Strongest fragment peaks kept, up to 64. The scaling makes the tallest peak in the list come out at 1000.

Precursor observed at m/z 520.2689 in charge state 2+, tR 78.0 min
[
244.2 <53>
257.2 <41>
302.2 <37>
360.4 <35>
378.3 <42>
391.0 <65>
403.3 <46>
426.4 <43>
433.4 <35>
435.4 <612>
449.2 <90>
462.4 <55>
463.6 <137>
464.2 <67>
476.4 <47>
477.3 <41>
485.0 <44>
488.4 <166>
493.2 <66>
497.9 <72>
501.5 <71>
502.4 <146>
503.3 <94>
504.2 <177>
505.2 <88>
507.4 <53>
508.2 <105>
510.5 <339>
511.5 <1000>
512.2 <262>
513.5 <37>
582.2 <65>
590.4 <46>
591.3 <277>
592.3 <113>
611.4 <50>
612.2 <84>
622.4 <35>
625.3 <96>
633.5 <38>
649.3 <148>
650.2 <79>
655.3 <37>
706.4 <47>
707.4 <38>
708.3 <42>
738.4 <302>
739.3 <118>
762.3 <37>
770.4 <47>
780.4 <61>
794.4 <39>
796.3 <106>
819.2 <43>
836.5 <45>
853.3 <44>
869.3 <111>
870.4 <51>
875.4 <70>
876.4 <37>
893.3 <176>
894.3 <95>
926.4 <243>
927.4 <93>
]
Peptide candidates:
1. LGMM(+15.99)SPFIK | 0.98
PTMs: oxidation on M4; Intensity explained: 59%; Bond coverage: 7 of 8; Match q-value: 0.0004
Fragment assignments:
m/z 302.2: b3
m/z 435.4: y7++
m/z 449.2: b4
m/z 463.6: y8++
m/z 504.2: y4
m/z 508.2: a5
m/z 511.5: p-H2O++
m/z 512.2: p-NH3++
m/z 591.3: y5
m/z 592.3: y5 iso1
m/z 738.4: y6
m/z 739.3: y6 iso1
m/z 762.3: b7-H2O
m/z 780.4: b7
m/z 869.3: y7
m/z 870.4: y7 iso1
m/z 875.4: b8-H2O
m/z 876.4: b8-H2O iso1
m/z 893.3: b8
m/z 894.3: b8 iso1
m/z 926.4: y8
m/z 927.4: y8 iso1

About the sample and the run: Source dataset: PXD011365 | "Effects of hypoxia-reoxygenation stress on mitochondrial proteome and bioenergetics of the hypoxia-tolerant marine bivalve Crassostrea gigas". Biological source: Magallana gigas. Sample conditions: material: gill mitochondria; extract: phosphoprotein-enriched mitochondrial proteins. The proteins underwent trypsin digestion. Fragmentation = CID. Low-resolution MS/MS; allow 0.5 m/z on fragment masses.